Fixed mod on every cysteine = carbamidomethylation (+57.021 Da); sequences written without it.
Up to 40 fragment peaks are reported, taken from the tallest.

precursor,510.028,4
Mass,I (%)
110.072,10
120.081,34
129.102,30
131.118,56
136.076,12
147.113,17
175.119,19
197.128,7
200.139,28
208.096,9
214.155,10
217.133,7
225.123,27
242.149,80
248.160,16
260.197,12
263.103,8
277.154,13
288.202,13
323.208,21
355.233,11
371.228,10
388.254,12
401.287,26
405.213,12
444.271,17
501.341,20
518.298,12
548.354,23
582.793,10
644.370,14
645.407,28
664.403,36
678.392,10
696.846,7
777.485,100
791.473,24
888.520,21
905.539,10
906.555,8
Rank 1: GVVHHEKETFLDPFILR [0.90]
Modified residues: none | Molecular formula: C95H145N25O25 | Share of listed intensity explained: 26% | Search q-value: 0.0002 | Source protein: Receptor-type tyrosine-protein phosphatase gamma (Ptprg, Q05909) | Measured neutral mass: 2036.083 Da | Order taken from the database: G1-F10, L11-D12
Identified fragments: y1 = 175.119, y2 = 288.202, y3 = 401.287, y4 = 548.354, y5 = 645.407, y5++ = 323.208, b10++ = 582.793, b12++ = 696.846, a2 = 129.102, H immonium = 110.072, F immonium = 120.081
Probably mixed in: LQLYLQLK, 2+, precursor 509.82. Ions: y1 = 147.113, b2 = 242.149, y2 = 260.197, b3 = 355.233, y3 = 388.254, y4 = 501.341, b4 = 518.298, y5 = 664.403, y6 = 777.485, y7 = 905.539

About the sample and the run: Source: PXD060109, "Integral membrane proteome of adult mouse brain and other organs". organism=Mus musculus. Recorded for this sample: genotype: wild type; material: forebrain; extract: integral membrane fraction (carbonate-extracted); time: adult. The digestion used trypsin.